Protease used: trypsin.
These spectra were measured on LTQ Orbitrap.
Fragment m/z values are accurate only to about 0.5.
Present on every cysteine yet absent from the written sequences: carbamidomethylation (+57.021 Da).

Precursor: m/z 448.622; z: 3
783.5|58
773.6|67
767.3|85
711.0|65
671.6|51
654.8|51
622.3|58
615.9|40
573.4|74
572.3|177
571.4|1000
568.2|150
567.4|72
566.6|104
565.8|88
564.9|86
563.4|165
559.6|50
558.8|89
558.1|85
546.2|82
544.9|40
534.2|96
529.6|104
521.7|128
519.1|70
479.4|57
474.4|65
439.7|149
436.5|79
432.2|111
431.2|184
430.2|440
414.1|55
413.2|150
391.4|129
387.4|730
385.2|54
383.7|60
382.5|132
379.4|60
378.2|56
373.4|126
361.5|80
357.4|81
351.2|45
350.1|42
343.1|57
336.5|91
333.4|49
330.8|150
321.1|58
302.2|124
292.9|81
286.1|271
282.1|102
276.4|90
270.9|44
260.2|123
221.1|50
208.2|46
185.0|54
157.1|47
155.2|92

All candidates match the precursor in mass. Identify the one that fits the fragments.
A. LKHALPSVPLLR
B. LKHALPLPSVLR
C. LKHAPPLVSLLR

Which one? B, LKHALPLPSVLR. Per candidate, the matched b and y ions number 7 for A, 13 for B and 3 for C.

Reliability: 99%
Ion assignments: y4 at 474.4, y5 at 571.4, y6²⁺ at 343.1, y7²⁺ at 391.4, y11²⁺ at 615.9, b3 at 379.4, b5 at 563.4, b6²⁺ at 330.8, b7 at 773.6, b9²⁺ at 479.4, a3 at 351.2, y3 or b7²⁺ at 387.4, y5 M+1 at 572.3